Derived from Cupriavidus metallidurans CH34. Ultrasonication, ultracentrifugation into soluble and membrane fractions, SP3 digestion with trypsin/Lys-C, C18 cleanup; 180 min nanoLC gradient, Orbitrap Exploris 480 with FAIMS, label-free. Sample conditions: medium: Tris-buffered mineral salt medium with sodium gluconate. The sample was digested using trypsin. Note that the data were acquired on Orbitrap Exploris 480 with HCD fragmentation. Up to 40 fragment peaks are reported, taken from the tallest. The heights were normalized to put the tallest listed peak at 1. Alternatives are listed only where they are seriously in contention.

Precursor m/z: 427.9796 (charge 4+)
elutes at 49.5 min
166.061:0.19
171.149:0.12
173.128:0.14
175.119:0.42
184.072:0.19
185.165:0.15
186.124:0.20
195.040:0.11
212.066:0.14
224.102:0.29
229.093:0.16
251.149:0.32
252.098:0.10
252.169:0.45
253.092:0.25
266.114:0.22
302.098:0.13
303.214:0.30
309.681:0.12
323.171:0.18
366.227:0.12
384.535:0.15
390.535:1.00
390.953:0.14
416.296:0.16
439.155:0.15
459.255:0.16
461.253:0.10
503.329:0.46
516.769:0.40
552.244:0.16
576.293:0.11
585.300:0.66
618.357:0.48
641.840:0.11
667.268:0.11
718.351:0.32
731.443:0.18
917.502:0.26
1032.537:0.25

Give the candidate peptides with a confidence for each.
NNVVIHDGELDSLKR (prob. 0.99)

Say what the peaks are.
390.535: y10^3
585.300: y10^2
618.357: y5
503.329: y4
252.169: y4^2
175.119: y1
516.769: y9^2
251.149: internal-IH
303.214: y2
917.502: y8
253.092: internal-HD
1032.537: y9
731.443: y6
229.093: b2
416.296: y3
459.255: y8^2
439.155: internal-HDGE
212.066: b2-NH3
302.098: internal-DGE
309.681: y5^2
366.227: y6^2
641.840: y11^2
576.293: y10-H2O^2
461.253: y12^3

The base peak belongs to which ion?
That peak, m/z 390.535, is y10^3: the last 10 residues (HDGELDSLKR), charge 3+.

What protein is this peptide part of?
Translation initiation factor IF-2 (infB, Q1LLR6), residues 923 to 937.

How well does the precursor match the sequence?
Calculation gives m/z 427.9799, hence an error of -0.6 ppm.